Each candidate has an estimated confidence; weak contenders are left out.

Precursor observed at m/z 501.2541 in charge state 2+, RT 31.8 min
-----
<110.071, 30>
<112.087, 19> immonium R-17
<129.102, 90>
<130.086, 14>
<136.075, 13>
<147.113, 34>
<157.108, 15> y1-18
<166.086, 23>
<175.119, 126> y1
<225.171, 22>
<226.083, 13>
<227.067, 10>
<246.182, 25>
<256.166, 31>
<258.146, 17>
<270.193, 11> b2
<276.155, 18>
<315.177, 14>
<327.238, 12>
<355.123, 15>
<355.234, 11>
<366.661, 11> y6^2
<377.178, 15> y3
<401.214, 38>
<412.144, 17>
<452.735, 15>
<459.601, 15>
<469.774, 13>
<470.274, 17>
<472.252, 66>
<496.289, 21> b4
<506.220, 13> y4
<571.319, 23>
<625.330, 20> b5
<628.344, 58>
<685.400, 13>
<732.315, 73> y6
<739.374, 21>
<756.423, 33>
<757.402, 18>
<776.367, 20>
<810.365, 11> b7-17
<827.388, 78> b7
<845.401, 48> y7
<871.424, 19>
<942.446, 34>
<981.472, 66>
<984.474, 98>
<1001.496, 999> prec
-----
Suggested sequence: RLPEESDR - 0.99
Modified residues: none | Precursor error: -0.1 ppm | Intensity explained: 60% | Cleavages seen: 5 of 7 | Order not shown by the fragments: P3-E4, S6-D7

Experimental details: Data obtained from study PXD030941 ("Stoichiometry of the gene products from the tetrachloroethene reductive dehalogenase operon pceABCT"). The protease here was trypsin. Data were collected on Orbitrap Exploris 480.